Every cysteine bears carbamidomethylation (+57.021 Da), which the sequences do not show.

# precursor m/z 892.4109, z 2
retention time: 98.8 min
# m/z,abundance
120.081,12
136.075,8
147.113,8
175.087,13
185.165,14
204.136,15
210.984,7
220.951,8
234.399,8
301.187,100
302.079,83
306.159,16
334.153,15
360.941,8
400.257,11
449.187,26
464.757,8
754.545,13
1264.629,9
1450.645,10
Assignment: FWDASEDDIASFVPGK
Reliability: 90%
Other candidates: none found
Matched intensity: 57%
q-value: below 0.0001
Protein: 3'-5' exonuclease (BSQ49_03405, A0A3Q8CBP4)
Species: Liquorilactobacillus hordei
Measured neutral mass: 1782.807 Da
Order not fixed by the main ion series: F1-W2, S5-F12
Fragment ions:
147.11,y1
204.14,y2
301.19,y3
400.26,y4
1264.63,y12
1450.65,y14
334.15,b2
449.19,b3
306.16,a2
120.08,imm F

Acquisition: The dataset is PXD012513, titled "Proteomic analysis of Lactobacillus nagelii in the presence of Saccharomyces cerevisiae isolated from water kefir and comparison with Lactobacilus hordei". Conditions of this sample: organism: Liquorilactobacillus hordei; strain: TMW 1.1822; material: whole culture cells; treatment: none (single culture); time: 10 hour; medium: water kefir medium. Proteins were proteolysed with trypsin. The fragmentation method was HCD, and the measurements were made on Q Exactive HF.